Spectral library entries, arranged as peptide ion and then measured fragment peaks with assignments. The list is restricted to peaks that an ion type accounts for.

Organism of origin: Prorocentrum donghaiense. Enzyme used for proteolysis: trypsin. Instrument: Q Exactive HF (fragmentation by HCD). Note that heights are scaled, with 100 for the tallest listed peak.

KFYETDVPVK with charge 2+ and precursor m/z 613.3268
129.102 ; intensité 100 y1-H2O
343.233 ; intensité 53 y3
147.113 ; intensité 33 y1
130.086 ; intensité 18 y1-NH3
950.480 ; intensité 18 y8
442.301 ; intensité 16 y4
883.417 ; intensité 13 b7
169.133 ; intensité 13 VP-CO internal
197.128 ; intensité 12 VP internal
1097.553 ; intensité 11 y9
120.081 ; intensité 10 imm F
136.076 ; intensité 9 imm Y
784.346 ; intensité 8 b6
276.171 ; intensité 7 b2
246.180 ; intensité 6 y2
787.422 ; intensité 6 y7
658.378 ; intensité 5 y6
283.144 ; intensité 5 FY-CO internal
293.113 ; intensité 4 YE internal
101.108 ; intensité 4 a1
259.145 ; intensité 4 b2-NH3
258.160 ; intensité 4 b2-H2O
509.189 ; intensité 4 YETD internal
439.239 ; intensité 3 b3
865.419 ; intensité 3 b7-H2O
421.225 ; intensité 3 b3-H2O
346.125 ; intensité 3 ETD internal
325.223 ; intensité 2 y3-H2O
311.139 ; intensité 2 FY internal
855.427 ; intensité 2 a7
866.401 ; intensité 2 b7-NH3
557.333 ; intensité 2 y5
980.478 ; intensité 1 b8
Match confidence: very high, 99%

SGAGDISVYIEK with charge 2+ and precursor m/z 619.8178
145.061 ; intensité 100 b2
738.398 ; intensité 43 y6
552.303 ; intensité 33 y4
147.112 ; intensité 29 y1
129.102 ; intensité 29 y1-H2O
136.076 ; intensité 29 imm Y
258.144 ; intensité 27 y2-H2O
216.098 ; intensité 27 b3
276.155 ; intensité 26 y2
117.066 ; intensité 23 a2
244.092 ; intensité 23 AGD internal
389.237 ; intensité 20 y3
201.123 ; intensité 19 IS internal
1023.531 ; intensité 19 y9
129.066 ; intensité 18 GA internal
350.171 ; intensité 18 SVY internal
388.145 ; intensité 17 b5
851.486 ; intensité 15 y7
130.086 ; intensité 15 y1-NH3
370.136 ; intensité 14 b5-H2O
102.055 ; intensité 12 imm E
101.071 ; intensité 12 GA-CO internal
651.376 ; intensité 8 y5
198.087 ; intensité 6 b3-H2O
277.155 ; intensité 6 YI internal
966.521 ; intensité 5 y8
249.159 ; intensité 4 YI-CO internal
273.119 ; intensité 4 b4
463.252 ; intensité 4 ISVY internal
301.113 ; intensité 4 GAGD internal
183.112 ; intensité 4 IS-H2O internal
173.129 ; intensité 4 IS-CO internal
Match confidence: very high, 99%

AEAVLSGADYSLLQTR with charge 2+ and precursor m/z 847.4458
272.124 ; intensité 100 b3
201.087 ; intensité 60 b2
1210.605 ; intensité 55 y11
136.076 ; intensité 42 imm Y
1323.691 ; intensité 32 y12
1123.574 ; intensité 30 y10
371.192 ; intensité 25 b4
343.197 ; intensité 25 a4
880.486 ; intensité 24 y7
175.119 ; intensité 22 y1
995.513 ; intensité 15 y8
717.423 ; intensité 13 y6
173.092 ; intensité 12 a2
1066.551 ; intensité 10 y9
517.311 ; intensité 9 y4
404.223 ; intensité 9 y3
500.285 ; intensité 9 y4-NH3
101.071 ; intensité 9 imm Q
276.165 ; intensité 8 y2
258.145 ; intensité 6 LSG internal
Match confidence: high, 90%

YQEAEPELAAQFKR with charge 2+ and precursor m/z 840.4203
1059.592 ; intensité 100 y9
136.076 ; intensité 69 imm Y
292.128 ; intensité 54 b2
1388.715 ; intensité 20 y12
1259.663 ; intensité 19 y11
421.170 ; intensité 18 b3
275.102 ; intensité 18 b2-NH3
1188.631 ; intensité 18 y10
175.119 ; intensité 16 y1
101.071 ; intensité 11 imm Q
201.086 ; intensité 10 EA internal
833.497 ; intensité 9 y7
492.206 ; intensité 9 b4
120.081 ; intensité 9 imm F
720.415 ; intensité 9 y6
227.102 ; intensité 9 EP internal
258.109 ; intensité 9 QE internal
312.117 ; intensité 8 EAE-H2O internal
649.377 ; intensité 8 y5
330.128 ; intensité 7 EAE internal
329.144 ; intensité 6 QEA internal
1042.576 ; intensité 6 y9-NH3
200.103 ; intensité 5 AQ internal
264.135 ; intensité 5 a2
340.188 ; intensité 5 PEL internal
102.055 ; intensité 5 imm E
404.146 ; intensité 5 b3-NH3
475.185 ; intensité 5 b4-NH3
183.076 ; intensité 4 EA-H2O internal
578.341 ; intensité 4 y4
621.251 ; intensité 4 b5
404.229 ; intensité 4 QFK internal
1370.703 ; intensité 4 y12-H2O
530.303 ; intensité 4 y9²⁺
450.283 ; intensité 4 y3
271.141 ; intensité 4 AAQ internal
199.107 ; intensité 3 EP-CO internal
Match confidence: very high, 99%